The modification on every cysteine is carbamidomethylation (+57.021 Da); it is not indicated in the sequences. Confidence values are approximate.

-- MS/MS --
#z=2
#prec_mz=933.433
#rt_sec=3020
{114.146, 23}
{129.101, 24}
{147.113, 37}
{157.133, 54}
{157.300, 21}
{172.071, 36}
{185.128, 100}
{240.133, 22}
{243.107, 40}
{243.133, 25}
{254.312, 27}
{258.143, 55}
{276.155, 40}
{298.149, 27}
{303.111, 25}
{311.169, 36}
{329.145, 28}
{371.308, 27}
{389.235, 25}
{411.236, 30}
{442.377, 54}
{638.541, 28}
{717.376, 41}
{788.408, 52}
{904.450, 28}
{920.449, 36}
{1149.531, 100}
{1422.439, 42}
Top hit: LAGNMTETEMAAQEIEK
Conf.: 90%
Elemental formula: C76H128N20O30S2
Intensity explained: 63%
Observed mass: 1864.851 Da
Order not fixed by the main ion series: L1-A2, G3-E7, T8-M10, A12-E14
Interpreted peaks: 129.10: y1-H2O | 147.11: y1 | 157.13: a2 | 172.07: internal GN | 185.13: b2 | 243.11: internal AGN | 243.13: internal EI | 258.14: y2-H2O | 276.16: y2 | 303.11: internal GNM | 329.15: internal AQE | 389.24: y3 | 717.38: y6 | 788.41: y7 | 1149.53: y10

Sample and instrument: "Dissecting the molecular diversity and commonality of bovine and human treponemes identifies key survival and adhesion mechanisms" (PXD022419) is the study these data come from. Conditions of this sample: material: cell pellet. Cleaved with trypsin. Run on Q Exactive.